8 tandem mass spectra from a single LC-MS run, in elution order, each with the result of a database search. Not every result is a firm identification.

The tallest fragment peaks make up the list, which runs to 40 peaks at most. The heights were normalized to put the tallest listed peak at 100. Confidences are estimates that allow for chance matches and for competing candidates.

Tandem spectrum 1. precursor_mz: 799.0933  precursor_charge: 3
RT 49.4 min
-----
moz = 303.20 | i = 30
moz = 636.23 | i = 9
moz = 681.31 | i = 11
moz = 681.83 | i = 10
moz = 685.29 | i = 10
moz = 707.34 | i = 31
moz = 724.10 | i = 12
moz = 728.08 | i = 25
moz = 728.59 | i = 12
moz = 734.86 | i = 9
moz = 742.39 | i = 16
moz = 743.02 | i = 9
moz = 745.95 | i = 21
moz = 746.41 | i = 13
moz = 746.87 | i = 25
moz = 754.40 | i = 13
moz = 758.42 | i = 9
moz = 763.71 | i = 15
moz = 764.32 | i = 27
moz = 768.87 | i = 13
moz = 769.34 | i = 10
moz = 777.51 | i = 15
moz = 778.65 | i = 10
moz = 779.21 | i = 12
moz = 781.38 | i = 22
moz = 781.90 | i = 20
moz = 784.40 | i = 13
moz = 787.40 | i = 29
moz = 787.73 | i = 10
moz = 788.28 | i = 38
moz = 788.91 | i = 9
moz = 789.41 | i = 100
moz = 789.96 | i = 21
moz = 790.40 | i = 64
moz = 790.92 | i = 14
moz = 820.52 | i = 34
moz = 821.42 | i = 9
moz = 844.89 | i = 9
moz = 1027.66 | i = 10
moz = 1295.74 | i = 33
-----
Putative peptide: TLKQLENYKNETILFEQQR
Match confidence: 0.60
Ion assignments:
-----
moz = 303.20 | i = 30 | assignment = y2
moz = 636.23 | i = 9 | assignment = ?
moz = 681.31 | i = 11 | assignment = b11^2
moz = 681.83 | i = 10 | assignment = ?
moz = 685.29 | i = 10 | assignment = y16^3 or a6
moz = 707.34 | i = 31 | assignment = y5
moz = 724.10 | i = 12 | assignment = ?
moz = 728.08 | i = 25 | assignment = y17^3
moz = 728.59 | i = 12 | assignment = ?
moz = 734.86 | i = 9 | assignment = ?
moz = 742.39 | i = 16 | assignment = ?
moz = 743.02 | i = 9 | assignment = ?
moz = 745.95 | i = 21 | assignment = ?
moz = 746.41 | i = 13 | assignment = ?
moz = 746.87 | i = 25 | assignment = ?
moz = 754.40 | i = 13 | assignment = ?
moz = 758.42 | i = 9 | assignment = ?
moz = 763.71 | i = 15 | assignment = ?
moz = 764.32 | i = 27 | assignment = ?
moz = 768.87 | i = 13 | assignment = ?
moz = 769.34 | i = 10 | assignment = ?
moz = 777.51 | i = 15 | assignment = ?
moz = 778.65 | i = 10 | assignment = ?
moz = 779.21 | i = 12 | assignment = ?
moz = 781.38 | i = 22 | assignment = ?
moz = 781.90 | i = 20 | assignment = ?
moz = 784.40 | i = 13 | assignment = ?
moz = 787.40 | i = 29 | assignment = ?
moz = 787.73 | i = 10 | assignment = ?
moz = 788.28 | i = 38 | assignment = b13^2
moz = 788.91 | i = 9 | assignment = ?
moz = 789.41 | i = 100 | assignment = ?
moz = 789.96 | i = 21 | assignment = ?
moz = 790.40 | i = 64 | assignment = ?
moz = 790.92 | i = 14 | assignment = ?
moz = 820.52 | i = 34 | assignment = y6
moz = 821.42 | i = 9 | assignment = y6 isotope
moz = 844.89 | i = 9 | assignment = b14^2
moz = 1027.66 | i = 10 | assignment = ?
moz = 1295.74 | i = 33 | assignment = ?
-----

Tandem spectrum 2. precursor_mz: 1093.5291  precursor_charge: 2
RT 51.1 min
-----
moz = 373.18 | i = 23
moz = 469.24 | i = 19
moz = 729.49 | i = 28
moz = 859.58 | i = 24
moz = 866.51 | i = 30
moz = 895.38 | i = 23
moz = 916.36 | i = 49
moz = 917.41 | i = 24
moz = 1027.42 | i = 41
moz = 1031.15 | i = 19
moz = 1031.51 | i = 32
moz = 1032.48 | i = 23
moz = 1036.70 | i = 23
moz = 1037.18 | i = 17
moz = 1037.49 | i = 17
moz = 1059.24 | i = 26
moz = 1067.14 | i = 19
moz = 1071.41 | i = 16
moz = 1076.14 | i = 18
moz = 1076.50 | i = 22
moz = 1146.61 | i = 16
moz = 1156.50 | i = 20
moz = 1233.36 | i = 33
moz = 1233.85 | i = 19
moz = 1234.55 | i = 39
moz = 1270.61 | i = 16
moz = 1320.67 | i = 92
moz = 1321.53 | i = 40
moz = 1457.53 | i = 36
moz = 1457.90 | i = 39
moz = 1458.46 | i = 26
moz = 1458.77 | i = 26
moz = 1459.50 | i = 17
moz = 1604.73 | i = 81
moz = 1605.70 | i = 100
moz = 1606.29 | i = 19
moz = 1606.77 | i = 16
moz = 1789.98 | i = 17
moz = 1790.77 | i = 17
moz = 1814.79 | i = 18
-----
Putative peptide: NALVAIFHSSDDSNENVTPR
Match confidence: 0.99
Error: +1.7 ppm
Residues the ladder does not order: A2-V4, S13-V17, T18-R20
Ion assignments:
-----
moz = 373.18 | i = 23 | assignment = y3
moz = 469.24 | i = 19 | assignment = b5
moz = 729.49 | i = 28 | assignment = b7
moz = 859.58 | i = 24 | assignment = y15^2
moz = 866.51 | i = 30 | assignment = b8
moz = 895.38 | i = 23 | assignment = y16^2
moz = 916.36 | i = 49 | assignment = y8
moz = 917.41 | i = 24 | assignment = y8 isotope
moz = 1027.42 | i = 41 | assignment = ?
moz = 1031.15 | i = 19 | assignment = ?
moz = 1031.51 | i = 32 | assignment = y9
moz = 1032.48 | i = 23 | assignment = y9 isotope
moz = 1036.70 | i = 23 | assignment = y19^2
moz = 1037.18 | i = 17 | assignment = ?
moz = 1037.49 | i = 17 | assignment = ?
moz = 1059.24 | i = 26 | assignment = ?
moz = 1067.14 | i = 19 | assignment = ?
moz = 1071.41 | i = 16 | assignment = ?
moz = 1076.14 | i = 18 | assignment = ?
moz = 1076.50 | i = 22 | assignment = ?
moz = 1146.61 | i = 16 | assignment = y10
moz = 1156.50 | i = 20 | assignment = ?
moz = 1233.36 | i = 33 | assignment = y11
moz = 1233.85 | i = 19 | assignment = ?
moz = 1234.55 | i = 39 | assignment = ?
moz = 1270.61 | i = 16 | assignment = b12
moz = 1320.67 | i = 92 | assignment = y12
moz = 1321.53 | i = 40 | assignment = y12 isotope
moz = 1457.53 | i = 36 | assignment = ?
moz = 1457.90 | i = 39 | assignment = y13
moz = 1458.46 | i = 26 | assignment = ?
moz = 1458.77 | i = 26 | assignment = ?
moz = 1459.50 | i = 17 | assignment = ?
moz = 1604.73 | i = 81 | assignment = y14
moz = 1605.70 | i = 100 | assignment = y14 isotope
moz = 1606.29 | i = 19 | assignment = ?
moz = 1606.77 | i = 16 | assignment = ?
moz = 1789.98 | i = 17 | assignment = ?
moz = 1790.77 | i = 17 | assignment = ?
moz = 1814.79 | i = 18 | assignment = ?
-----

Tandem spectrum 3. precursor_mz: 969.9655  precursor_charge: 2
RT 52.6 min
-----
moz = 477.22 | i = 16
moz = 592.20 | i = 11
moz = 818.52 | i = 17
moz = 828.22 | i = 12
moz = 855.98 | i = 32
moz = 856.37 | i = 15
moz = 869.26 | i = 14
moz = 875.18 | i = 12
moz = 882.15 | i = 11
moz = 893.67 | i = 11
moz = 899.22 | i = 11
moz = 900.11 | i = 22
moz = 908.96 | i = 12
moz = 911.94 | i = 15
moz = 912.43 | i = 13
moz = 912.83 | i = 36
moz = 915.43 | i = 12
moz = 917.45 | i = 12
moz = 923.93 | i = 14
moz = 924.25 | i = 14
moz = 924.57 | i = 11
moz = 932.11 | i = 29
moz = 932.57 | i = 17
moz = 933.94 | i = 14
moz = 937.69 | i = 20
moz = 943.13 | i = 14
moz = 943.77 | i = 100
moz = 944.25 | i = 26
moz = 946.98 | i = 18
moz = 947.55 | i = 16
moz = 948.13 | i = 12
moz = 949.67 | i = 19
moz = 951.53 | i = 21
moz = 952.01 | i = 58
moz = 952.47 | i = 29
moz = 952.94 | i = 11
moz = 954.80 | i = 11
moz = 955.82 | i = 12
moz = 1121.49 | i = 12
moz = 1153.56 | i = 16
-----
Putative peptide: DLASEEANKYLIDAC[+57.0215]AR
Match confidence: 0.90
Error: +0.6 ppm
Residues the ladder does not order: A3-Y10, A14-R17
Ion assignments:
-----
moz = 477.22 | i = 16 | assignment = y4
moz = 592.20 | i = 11 | assignment = y5
moz = 818.52 | i = 17 | assignment = y7
moz = 828.22 | i = 12 | assignment = ?
moz = 855.98 | i = 32 | assignment = y15^2
moz = 856.37 | i = 15 | assignment = ?
moz = 869.26 | i = 14 | assignment = ?
moz = 875.18 | i = 12 | assignment = ?
moz = 882.15 | i = 11 | assignment = ?
moz = 893.67 | i = 11 | assignment = ?
moz = 899.22 | i = 11 | assignment = ?
moz = 900.11 | i = 22 | assignment = ?
moz = 908.96 | i = 12 | assignment = ?
moz = 911.94 | i = 15 | assignment = ?
moz = 912.43 | i = 13 | assignment = ?
moz = 912.83 | i = 36 | assignment = y16^2
moz = 915.43 | i = 12 | assignment = ?
moz = 917.45 | i = 12 | assignment = ?
moz = 923.93 | i = 14 | assignment = ?
moz = 924.25 | i = 14 | assignment = ?
moz = 924.57 | i = 11 | assignment = ?
moz = 932.11 | i = 29 | assignment = ?
moz = 932.57 | i = 17 | assignment = ?
moz = 933.94 | i = 14 | assignment = ?
moz = 937.69 | i = 20 | assignment = ?
moz = 943.13 | i = 14 | assignment = ?
moz = 943.77 | i = 100 | assignment = ?
moz = 944.25 | i = 26 | assignment = ?
moz = 946.98 | i = 18 | assignment = ?
moz = 947.55 | i = 16 | assignment = ?
moz = 948.13 | i = 12 | assignment = ?
moz = 949.67 | i = 19 | assignment = ?
moz = 951.53 | i = 21 | assignment = ?
moz = 952.01 | i = 58 | assignment = ?
moz = 952.47 | i = 29 | assignment = ?
moz = 952.94 | i = 11 | assignment = ?
moz = 954.80 | i = 11 | assignment = ?
moz = 955.82 | i = 12 | assignment = ?
moz = 1121.49 | i = 12 | assignment = b10
moz = 1153.56 | i = 16 | assignment = ?
-----

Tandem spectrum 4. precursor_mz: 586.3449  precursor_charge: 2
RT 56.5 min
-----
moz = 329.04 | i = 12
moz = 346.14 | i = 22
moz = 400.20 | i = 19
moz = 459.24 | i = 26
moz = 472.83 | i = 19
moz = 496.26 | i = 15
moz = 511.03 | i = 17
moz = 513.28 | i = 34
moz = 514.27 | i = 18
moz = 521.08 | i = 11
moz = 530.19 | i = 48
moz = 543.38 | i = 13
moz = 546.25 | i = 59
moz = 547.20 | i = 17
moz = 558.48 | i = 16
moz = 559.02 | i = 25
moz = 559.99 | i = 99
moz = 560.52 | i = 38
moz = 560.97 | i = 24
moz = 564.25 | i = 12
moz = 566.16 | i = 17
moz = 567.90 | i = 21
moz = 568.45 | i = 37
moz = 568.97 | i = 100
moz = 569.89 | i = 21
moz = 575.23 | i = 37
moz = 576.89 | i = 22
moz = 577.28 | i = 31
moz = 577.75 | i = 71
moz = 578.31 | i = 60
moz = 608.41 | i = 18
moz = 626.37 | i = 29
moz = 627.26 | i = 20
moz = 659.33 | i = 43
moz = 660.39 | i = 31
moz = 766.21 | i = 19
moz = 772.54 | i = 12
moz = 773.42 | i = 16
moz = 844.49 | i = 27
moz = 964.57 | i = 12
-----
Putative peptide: SAGLAILSLNGR
Match confidence: 0.99
Error: +2.7 ppm
Residues the ladder does not order: S1-A5, N10-R12
Ion assignments:
-----
moz = 329.04 | i = 12 | assignment = b4 or y3-NH3
moz = 346.14 | i = 22 | assignment = y3
moz = 400.20 | i = 19 | assignment = b5
moz = 459.24 | i = 26 | assignment = y4
moz = 472.83 | i = 19 | assignment = ?
moz = 496.26 | i = 15 | assignment = ?
moz = 511.03 | i = 17 | assignment = ?
moz = 513.28 | i = 34 | assignment = b6
moz = 514.27 | i = 18 | assignment = ?
moz = 521.08 | i = 11 | assignment = ?
moz = 530.19 | i = 48 | assignment = ?
moz = 543.38 | i = 13 | assignment = ?
moz = 546.25 | i = 59 | assignment = y5
moz = 547.20 | i = 17 | assignment = y5 isotope
moz = 558.48 | i = 16 | assignment = ?
moz = 559.02 | i = 25 | assignment = ?
moz = 559.99 | i = 99 | assignment = ?
moz = 560.52 | i = 38 | assignment = ?
moz = 560.97 | i = 24 | assignment = ?
moz = 564.25 | i = 12 | assignment = ?
moz = 566.16 | i = 17 | assignment = ?
moz = 567.90 | i = 21 | assignment = ?
moz = 568.45 | i = 37 | assignment = ?
moz = 568.97 | i = 100 | assignment = ?
moz = 569.89 | i = 21 | assignment = ?
moz = 575.23 | i = 37 | assignment = ?
moz = 576.89 | i = 22 | assignment = ?
moz = 577.28 | i = 31 | assignment = precursor-H2O^2
moz = 577.75 | i = 71 | assignment = ?
moz = 578.31 | i = 60 | assignment = precursor-NH3^2
moz = 608.41 | i = 18 | assignment = b7-H2O
moz = 626.37 | i = 29 | assignment = b7
moz = 627.26 | i = 20 | assignment = ?
moz = 659.33 | i = 43 | assignment = y6
moz = 660.39 | i = 31 | assignment = ?
moz = 766.21 | i = 19 | assignment = ?
moz = 772.54 | i = 12 | assignment = y7
moz = 773.42 | i = 16 | assignment = ?
moz = 844.49 | i = 27 | assignment = ?
moz = 964.57 | i = 12 | assignment = ?
-----

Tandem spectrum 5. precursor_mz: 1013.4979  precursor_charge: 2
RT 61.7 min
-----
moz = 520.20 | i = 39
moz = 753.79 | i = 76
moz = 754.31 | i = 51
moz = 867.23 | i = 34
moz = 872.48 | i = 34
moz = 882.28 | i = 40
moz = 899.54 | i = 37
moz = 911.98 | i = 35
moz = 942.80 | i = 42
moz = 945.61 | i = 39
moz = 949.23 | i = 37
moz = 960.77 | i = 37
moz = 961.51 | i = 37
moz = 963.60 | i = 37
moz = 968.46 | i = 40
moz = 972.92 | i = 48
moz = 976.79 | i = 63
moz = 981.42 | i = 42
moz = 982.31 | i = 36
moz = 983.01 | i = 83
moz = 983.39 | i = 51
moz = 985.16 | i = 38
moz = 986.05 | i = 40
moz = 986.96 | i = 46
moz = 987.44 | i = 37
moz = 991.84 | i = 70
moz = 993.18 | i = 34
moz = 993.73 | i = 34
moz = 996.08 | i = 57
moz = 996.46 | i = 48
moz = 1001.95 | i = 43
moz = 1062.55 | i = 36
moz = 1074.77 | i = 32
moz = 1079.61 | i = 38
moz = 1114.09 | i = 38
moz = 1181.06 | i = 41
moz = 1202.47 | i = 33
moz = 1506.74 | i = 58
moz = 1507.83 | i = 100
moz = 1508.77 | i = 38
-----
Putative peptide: FGVSEPISM[+15.9949]GGPTEFDVIK
Match confidence: 0.60
Ion assignments:
-----
moz = 520.20 | i = 39 | assignment = b5
moz = 753.79 | i = 76 | assignment = y14^2
moz = 754.31 | i = 51 | assignment = ?
moz = 867.23 | i = 34 | assignment = ?
moz = 872.48 | i = 34 | assignment = ?
moz = 882.28 | i = 40 | assignment = ?
moz = 899.54 | i = 37 | assignment = ?
moz = 911.98 | i = 35 | assignment = ?
moz = 942.80 | i = 42 | assignment = ?
moz = 945.61 | i = 39 | assignment = ?
moz = 949.23 | i = 37 | assignment = ?
moz = 960.77 | i = 37 | assignment = ?
moz = 961.51 | i = 37 | assignment = ?
moz = 963.60 | i = 37 | assignment = ?
moz = 968.46 | i = 40 | assignment = ?
moz = 972.92 | i = 48 | assignment = ?
moz = 976.79 | i = 63 | assignment = ?
moz = 981.42 | i = 42 | assignment = ?
moz = 982.31 | i = 36 | assignment = ?
moz = 983.01 | i = 83 | assignment = ?
moz = 983.39 | i = 51 | assignment = ?
moz = 985.16 | i = 38 | assignment = ?
moz = 986.05 | i = 40 | assignment = ?
moz = 986.96 | i = 46 | assignment = ?
moz = 987.44 | i = 37 | assignment = ?
moz = 991.84 | i = 70 | assignment = ?
moz = 993.18 | i = 34 | assignment = ?
moz = 993.73 | i = 34 | assignment = ?
moz = 996.08 | i = 57 | assignment = ?
moz = 996.46 | i = 48 | assignment = ?
moz = 1001.95 | i = 43 | assignment = ?
moz = 1062.55 | i = 36 | assignment = y10
moz = 1074.77 | i = 32 | assignment = ?
moz = 1079.61 | i = 38 | assignment = ?
moz = 1114.09 | i = 38 | assignment = ?
moz = 1181.06 | i = 41 | assignment = ?
moz = 1202.47 | i = 33 | assignment = ?
moz = 1506.74 | i = 58 | assignment = y14
moz = 1507.83 | i = 100 | assignment = ?
moz = 1508.77 | i = 38 | assignment = ?
-----

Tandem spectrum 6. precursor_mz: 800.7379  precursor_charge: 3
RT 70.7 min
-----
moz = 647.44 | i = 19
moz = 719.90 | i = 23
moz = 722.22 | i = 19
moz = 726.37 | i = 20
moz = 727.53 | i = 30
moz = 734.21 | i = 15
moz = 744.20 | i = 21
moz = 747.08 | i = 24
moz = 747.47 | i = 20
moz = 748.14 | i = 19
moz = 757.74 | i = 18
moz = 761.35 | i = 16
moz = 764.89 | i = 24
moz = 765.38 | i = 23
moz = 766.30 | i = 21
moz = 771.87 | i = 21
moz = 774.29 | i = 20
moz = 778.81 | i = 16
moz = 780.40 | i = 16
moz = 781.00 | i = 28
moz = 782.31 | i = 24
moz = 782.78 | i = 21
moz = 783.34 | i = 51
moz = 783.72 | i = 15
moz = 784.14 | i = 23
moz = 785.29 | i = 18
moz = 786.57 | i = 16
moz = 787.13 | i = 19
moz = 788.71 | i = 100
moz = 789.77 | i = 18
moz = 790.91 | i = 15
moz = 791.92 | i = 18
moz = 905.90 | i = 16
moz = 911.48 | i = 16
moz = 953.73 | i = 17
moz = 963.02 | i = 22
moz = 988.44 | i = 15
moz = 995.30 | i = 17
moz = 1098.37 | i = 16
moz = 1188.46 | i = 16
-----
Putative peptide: DSPYNALGTGLVYTSDVGLVSSGK
Match confidence: 0.60
Ion assignments:
-----
moz = 647.44 | i = 19 | assignment = y7
moz = 719.90 | i = 23 | assignment = ?
moz = 722.22 | i = 19 | assignment = ?
moz = 726.37 | i = 20 | assignment = ?
moz = 727.53 | i = 30 | assignment = ?
moz = 734.21 | i = 15 | assignment = ?
moz = 744.20 | i = 21 | assignment = ?
moz = 747.08 | i = 24 | assignment = ?
moz = 747.47 | i = 20 | assignment = ?
moz = 748.14 | i = 19 | assignment = ?
moz = 757.74 | i = 18 | assignment = ?
moz = 761.35 | i = 16 | assignment = b7
moz = 764.89 | i = 24 | assignment = ?
moz = 765.38 | i = 23 | assignment = ?
moz = 766.30 | i = 21 | assignment = ?
moz = 771.87 | i = 21 | assignment = ?
moz = 774.29 | i = 20 | assignment = ?
moz = 778.81 | i = 16 | assignment = ?
moz = 780.40 | i = 16 | assignment = ?
moz = 781.00 | i = 28 | assignment = ?
moz = 782.31 | i = 24 | assignment = ?
moz = 782.78 | i = 21 | assignment = ?
moz = 783.34 | i = 51 | assignment = ?
moz = 783.72 | i = 15 | assignment = ?
moz = 784.14 | i = 23 | assignment = ?
moz = 785.29 | i = 18 | assignment = ?
moz = 786.57 | i = 16 | assignment = ?
moz = 787.13 | i = 19 | assignment = ?
moz = 788.71 | i = 100 | assignment = ?
moz = 789.77 | i = 18 | assignment = ?
moz = 790.91 | i = 15 | assignment = ?
moz = 791.92 | i = 18 | assignment = y16^2
moz = 905.90 | i = 16 | assignment = b18^2
moz = 911.48 | i = 16 | assignment = ?
moz = 953.73 | i = 17 | assignment = ?
moz = 963.02 | i = 22 | assignment = ?
moz = 988.44 | i = 15 | assignment = ?
moz = 995.30 | i = 17 | assignment = ?
moz = 1098.37 | i = 16 | assignment = ?
moz = 1188.46 | i = 16 | assignment = b12
-----

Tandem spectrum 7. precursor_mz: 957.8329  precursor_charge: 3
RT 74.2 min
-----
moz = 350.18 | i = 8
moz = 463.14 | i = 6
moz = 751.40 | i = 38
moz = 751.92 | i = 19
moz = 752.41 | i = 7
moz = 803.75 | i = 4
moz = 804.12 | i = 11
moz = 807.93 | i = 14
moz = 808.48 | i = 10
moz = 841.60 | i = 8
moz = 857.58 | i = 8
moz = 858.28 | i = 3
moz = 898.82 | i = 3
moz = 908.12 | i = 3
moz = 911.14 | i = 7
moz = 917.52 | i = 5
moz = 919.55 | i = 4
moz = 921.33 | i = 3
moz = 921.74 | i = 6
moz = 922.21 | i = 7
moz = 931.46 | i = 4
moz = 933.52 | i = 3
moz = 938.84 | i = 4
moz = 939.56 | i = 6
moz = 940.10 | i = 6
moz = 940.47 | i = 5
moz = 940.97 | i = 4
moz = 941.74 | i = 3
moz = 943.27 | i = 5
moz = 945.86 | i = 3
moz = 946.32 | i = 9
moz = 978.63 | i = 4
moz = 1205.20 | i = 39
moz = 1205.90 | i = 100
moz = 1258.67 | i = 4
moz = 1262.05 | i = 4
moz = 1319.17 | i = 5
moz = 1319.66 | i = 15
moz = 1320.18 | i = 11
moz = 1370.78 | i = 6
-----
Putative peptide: SFDLPDELLQVLPSDPFEQLDVARK
Match confidence: 0.90
Error: +2.3 ppm
Residues the ladder does not order: S1-F2, P5-L8, P13-K25
Ion assignments:
-----
moz = 350.18 | i = 8 | assignment = b3
moz = 463.14 | i = 6 | assignment = ?
moz = 751.40 | i = 38 | assignment = y13^2
moz = 751.92 | i = 19 | assignment = ?
moz = 752.41 | i = 7 | assignment = ?
moz = 803.75 | i = 4 | assignment = ?
moz = 804.12 | i = 11 | assignment = y21^3 or b7
moz = 807.93 | i = 14 | assignment = y14^2
moz = 808.48 | i = 10 | assignment = ?
moz = 841.60 | i = 8 | assignment = y22^3
moz = 857.58 | i = 8 | assignment = y15^2
moz = 858.28 | i = 3 | assignment = ?
moz = 898.82 | i = 3 | assignment = ?
moz = 908.12 | i = 3 | assignment = ?
moz = 911.14 | i = 7 | assignment = ?
moz = 917.52 | i = 5 | assignment = b8
moz = 919.55 | i = 4 | assignment = ?
moz = 921.33 | i = 3 | assignment = ?
moz = 921.74 | i = 6 | assignment = y16^2
moz = 922.21 | i = 7 | assignment = ?
moz = 931.46 | i = 4 | assignment = ?
moz = 933.52 | i = 3 | assignment = ?
moz = 938.84 | i = 4 | assignment = ?
moz = 939.56 | i = 6 | assignment = ?
moz = 940.10 | i = 6 | assignment = ?
moz = 940.47 | i = 5 | assignment = ?
moz = 940.97 | i = 4 | assignment = ?
moz = 941.74 | i = 3 | assignment = ?
moz = 943.27 | i = 5 | assignment = ?
moz = 945.86 | i = 3 | assignment = ?
moz = 946.32 | i = 9 | assignment = ?
moz = 978.63 | i = 4 | assignment = ?
moz = 1205.20 | i = 39 | assignment = y21^2
moz = 1205.90 | i = 100 | assignment = ?
moz = 1258.67 | i = 4 | assignment = ?
moz = 1262.05 | i = 4 | assignment = y22^2
moz = 1319.17 | i = 5 | assignment = ?
moz = 1319.66 | i = 15 | assignment = y23^2
moz = 1320.18 | i = 11 | assignment = ?
moz = 1370.78 | i = 6 | assignment = b12
-----

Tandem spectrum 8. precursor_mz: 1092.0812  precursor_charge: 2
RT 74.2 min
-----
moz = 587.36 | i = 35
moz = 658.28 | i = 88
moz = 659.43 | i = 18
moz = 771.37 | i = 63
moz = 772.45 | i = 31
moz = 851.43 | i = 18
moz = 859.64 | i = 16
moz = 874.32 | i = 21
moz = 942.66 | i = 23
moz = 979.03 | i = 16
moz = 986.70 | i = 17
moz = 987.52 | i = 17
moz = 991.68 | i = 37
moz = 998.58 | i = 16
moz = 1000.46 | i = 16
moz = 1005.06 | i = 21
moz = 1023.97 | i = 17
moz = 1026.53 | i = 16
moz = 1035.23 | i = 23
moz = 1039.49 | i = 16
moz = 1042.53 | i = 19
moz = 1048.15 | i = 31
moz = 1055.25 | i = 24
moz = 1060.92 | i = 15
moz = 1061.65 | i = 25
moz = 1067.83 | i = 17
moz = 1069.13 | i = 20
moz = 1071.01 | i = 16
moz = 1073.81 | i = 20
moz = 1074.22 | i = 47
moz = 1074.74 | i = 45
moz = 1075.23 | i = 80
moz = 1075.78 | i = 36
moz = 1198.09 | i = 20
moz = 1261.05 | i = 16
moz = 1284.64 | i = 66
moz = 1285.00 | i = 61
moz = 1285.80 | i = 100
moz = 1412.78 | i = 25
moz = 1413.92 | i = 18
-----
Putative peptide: [+42.0106]-SC[+57.0215]LALALQPANGSDILLQTR
Match confidence: 0.90
Error: +2.9 ppm
Protein match: (thale cress) hypothetical protein (AXX17_At5g56720, A0A178UDG0)
Residues the ladder does not order: S1-L5, P9-R20
Ion assignments:
-----
moz = 587.36 | i = 35 | assignment = b5
moz = 658.28 | i = 88 | assignment = b6
moz = 659.43 | i = 18 | assignment = b6 isotope
moz = 771.37 | i = 63 | assignment = b7
moz = 772.45 | i = 31 | assignment = b7 isotope
moz = 851.43 | i = 18 | assignment = ?
moz = 859.64 | i = 16 | assignment = ?
moz = 874.32 | i = 21 | assignment = ?
moz = 942.66 | i = 23 | assignment = ?
moz = 979.03 | i = 16 | assignment = ?
moz = 986.70 | i = 17 | assignment = ?
moz = 987.52 | i = 17 | assignment = ?
moz = 991.68 | i = 37 | assignment = ?
moz = 998.58 | i = 16 | assignment = ?
moz = 1000.46 | i = 16 | assignment = ?
moz = 1005.06 | i = 21 | assignment = ?
moz = 1023.97 | i = 17 | assignment = ?
moz = 1026.53 | i = 16 | assignment = ?
moz = 1035.23 | i = 23 | assignment = ?
moz = 1039.49 | i = 16 | assignment = ?
moz = 1042.53 | i = 19 | assignment = ?
moz = 1048.15 | i = 31 | assignment = ?
moz = 1055.25 | i = 24 | assignment = ?
moz = 1060.92 | i = 15 | assignment = ?
moz = 1061.65 | i = 25 | assignment = ?
moz = 1067.83 | i = 17 | assignment = ?
moz = 1069.13 | i = 20 | assignment = ?
moz = 1071.01 | i = 16 | assignment = ?
moz = 1073.81 | i = 20 | assignment = ?
moz = 1074.22 | i = 47 | assignment = ?
moz = 1074.74 | i = 45 | assignment = ?
moz = 1075.23 | i = 80 | assignment = ?
moz = 1075.78 | i = 36 | assignment = ?
moz = 1198.09 | i = 20 | assignment = ?
moz = 1261.05 | i = 16 | assignment = ?
moz = 1284.64 | i = 66 | assignment = y12
moz = 1285.00 | i = 61 | assignment = ?
moz = 1285.80 | i = 100 | assignment = ?
moz = 1412.78 | i = 25 | assignment = y13
moz = 1413.92 | i = 18 | assignment = y13 isotope
-----

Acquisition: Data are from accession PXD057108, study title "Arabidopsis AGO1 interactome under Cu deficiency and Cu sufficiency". Derived from Arabidopsis thaliana. The sample: strain: Col-0; material: seedlings; time: 12 days growth; extract: Strep-Tactin affinity purification of TST-AGO1 complexes. The enzyme used for digestion was trypsin. Fragmentation by CID; spectra measured on Orbitrap Fusion. Low-resolution MS/MS; allow 0.5 m/z on fragment masses.